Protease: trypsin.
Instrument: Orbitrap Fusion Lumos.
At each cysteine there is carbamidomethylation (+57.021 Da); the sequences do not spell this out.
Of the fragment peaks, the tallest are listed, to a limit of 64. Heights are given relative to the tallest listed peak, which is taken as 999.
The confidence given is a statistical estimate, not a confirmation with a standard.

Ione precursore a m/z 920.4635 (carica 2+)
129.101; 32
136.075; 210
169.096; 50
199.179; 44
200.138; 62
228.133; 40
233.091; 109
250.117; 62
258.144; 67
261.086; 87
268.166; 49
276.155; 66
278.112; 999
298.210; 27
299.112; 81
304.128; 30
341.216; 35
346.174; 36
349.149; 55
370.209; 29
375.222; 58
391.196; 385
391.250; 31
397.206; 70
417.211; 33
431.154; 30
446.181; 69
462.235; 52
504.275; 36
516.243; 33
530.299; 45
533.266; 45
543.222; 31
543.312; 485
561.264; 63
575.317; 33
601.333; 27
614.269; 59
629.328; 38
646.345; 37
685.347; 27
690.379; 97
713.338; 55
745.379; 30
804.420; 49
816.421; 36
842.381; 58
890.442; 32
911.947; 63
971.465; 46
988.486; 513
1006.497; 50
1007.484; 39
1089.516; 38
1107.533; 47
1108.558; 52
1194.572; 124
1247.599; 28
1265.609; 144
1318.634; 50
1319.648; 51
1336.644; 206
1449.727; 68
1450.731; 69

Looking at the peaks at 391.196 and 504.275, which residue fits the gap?
The spacing comes out at 113.079. That corresponds to leucine or isoleucine (L/I), residue mass 113.084.

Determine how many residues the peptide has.
The peptide has 16 residues.

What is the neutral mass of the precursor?
Applying (m/z − 1.00728) × 2 yields 1838.912 Da.

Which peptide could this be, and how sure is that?
1. YNIIAASTW[Oxidation]NFPAVEK (90%)

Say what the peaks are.
129.101 (y1-H2O) | 136.075 (imm(Y)) | 169.096 (PA internal) | 200.138 (NI-CO internal) | 228.133 (NI internal) | 250.117 (a2) | 258.144 (y2-H2O) | 261.086 (b2-NH3) | 268.166 (PAV internal) | 276.155 (y2) | 278.112 (b2) | 298.210 (IIA internal) | 304.128 (TW[Oxidation] internal) | 341.216 (NII internal) | 375.222 (y3) | 391.196 (b3) | 397.206 (PAVE internal) | 504.275 (b4) | 543.312 (y5) | 575.317 (b5) | 629.328 (b6-NH3) | 690.379 (y6) | 804.420 (y7) | 816.421 (b8-H2O) | 911.947 (precursor-NH3²⁺) | 988.486 (y8-H2O) | 1006.497 (y8) | 1107.533 (y9) | 1194.572 (y10) | 1247.599 (y11-H2O) | 1265.609 (y11) | 1318.634 (y12-H2O) | 1319.648 (y12-H2O 13C) | 1336.644 (y12) | 1449.727 (y13) | 1450.731 (y13 13C)

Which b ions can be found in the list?
b2, b3, b4 and b5.

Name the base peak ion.
The ion observed at m/z 278.112 is b2. It represents the first 2 residues (YN), charge 1+.

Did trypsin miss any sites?
It has none.

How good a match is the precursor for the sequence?
The error is -4.3 ppm, given a calculated m/z of 920.4674.